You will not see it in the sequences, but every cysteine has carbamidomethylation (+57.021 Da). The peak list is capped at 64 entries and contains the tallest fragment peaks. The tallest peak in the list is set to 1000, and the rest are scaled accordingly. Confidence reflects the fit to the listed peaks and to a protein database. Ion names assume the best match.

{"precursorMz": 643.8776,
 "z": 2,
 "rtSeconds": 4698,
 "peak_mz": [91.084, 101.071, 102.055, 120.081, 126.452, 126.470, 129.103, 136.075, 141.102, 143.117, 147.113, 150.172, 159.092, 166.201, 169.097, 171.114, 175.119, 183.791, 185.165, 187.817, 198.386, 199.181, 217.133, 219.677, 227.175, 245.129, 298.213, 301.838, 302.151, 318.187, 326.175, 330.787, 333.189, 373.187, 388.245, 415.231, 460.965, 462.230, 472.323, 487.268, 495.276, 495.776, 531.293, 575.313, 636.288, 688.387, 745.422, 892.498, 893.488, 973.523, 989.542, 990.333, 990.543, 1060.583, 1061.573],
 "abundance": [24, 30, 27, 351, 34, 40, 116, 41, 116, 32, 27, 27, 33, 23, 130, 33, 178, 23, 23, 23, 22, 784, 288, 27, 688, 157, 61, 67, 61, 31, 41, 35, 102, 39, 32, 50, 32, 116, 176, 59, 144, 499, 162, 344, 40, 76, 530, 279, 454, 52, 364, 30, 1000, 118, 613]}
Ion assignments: 175.12 [y1]; 333.19 [y3]; 462.23 [y4]; 575.31 [y5]; 745.42 [y7]; 892.50 [y8]; 989.54 [y9]; 495.28 [y9++]; 1060.58 [y10]; 227.18 [b2]; 298.21 [b3]; 199.18 [a2]; 141.10 [internal AP-CO]; 143.12 [internal GI-CO]; 169.10 [internal AP]; 171.11 [internal GI]; 217.13 [internal PF-CO]; 245.13 [internal PF]; 302.15 [internal PFG]; 373.19 [internal APFG]; 415.23 [internal PFGI]; 102.06 [immonium E]; 120.08 [immonium F]
Sequence: LIAPFGILESAR [0.99]
Modified residues: none | Monoisotopic mass: 1285.7394 Da | Error: +1.0 ppm | Source protein: ACT domain-containing protein (SMACR_02388, A0A8S8ZRP7) | Organism: Sordaria macrospora | Neutral mass: 1285.741 Da

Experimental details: The sample was taken from Sordaria macrospora. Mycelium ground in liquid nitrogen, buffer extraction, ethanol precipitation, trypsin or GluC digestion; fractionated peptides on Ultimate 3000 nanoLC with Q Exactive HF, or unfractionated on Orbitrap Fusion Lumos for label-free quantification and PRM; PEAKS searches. Peptides were produced with trypsin as the protease.